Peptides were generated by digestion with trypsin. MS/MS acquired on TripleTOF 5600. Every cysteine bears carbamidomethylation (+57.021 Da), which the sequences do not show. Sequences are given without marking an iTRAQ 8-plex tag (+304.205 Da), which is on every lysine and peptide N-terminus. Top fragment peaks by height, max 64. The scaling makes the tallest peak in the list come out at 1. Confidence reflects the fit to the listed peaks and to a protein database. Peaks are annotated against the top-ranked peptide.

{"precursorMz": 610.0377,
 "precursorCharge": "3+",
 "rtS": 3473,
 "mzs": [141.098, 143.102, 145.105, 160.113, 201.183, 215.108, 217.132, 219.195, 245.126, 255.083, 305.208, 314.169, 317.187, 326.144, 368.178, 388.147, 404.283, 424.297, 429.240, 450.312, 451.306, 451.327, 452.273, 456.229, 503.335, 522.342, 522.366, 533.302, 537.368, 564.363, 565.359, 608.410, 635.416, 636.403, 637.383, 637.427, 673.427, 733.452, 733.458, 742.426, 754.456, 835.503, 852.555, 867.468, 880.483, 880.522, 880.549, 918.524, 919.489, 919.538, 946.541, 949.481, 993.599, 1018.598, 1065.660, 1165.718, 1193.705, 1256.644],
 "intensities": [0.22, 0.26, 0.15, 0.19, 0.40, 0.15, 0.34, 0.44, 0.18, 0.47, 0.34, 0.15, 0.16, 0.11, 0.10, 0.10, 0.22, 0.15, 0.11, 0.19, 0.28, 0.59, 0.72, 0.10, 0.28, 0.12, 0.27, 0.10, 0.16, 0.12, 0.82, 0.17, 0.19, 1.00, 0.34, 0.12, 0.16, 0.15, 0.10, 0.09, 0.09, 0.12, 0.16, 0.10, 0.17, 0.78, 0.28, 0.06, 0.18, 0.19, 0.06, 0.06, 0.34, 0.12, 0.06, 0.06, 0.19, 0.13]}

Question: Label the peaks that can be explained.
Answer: y1 +K = 451.327 | y5 = 835.503 | b1 +F = 452.273 | b2 +I = 565.359 | b3 +A = 636.403 | b4 +P = 733.452 | b5 +F = 880.522 | b6 +L = 993.599 | b8 +AE = 1193.705 | a2 = 537.368 | a3 = 608.410 | int. LAE = 314.169

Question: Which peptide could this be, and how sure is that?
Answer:
1. FIAPFLAELAK, probability 0.99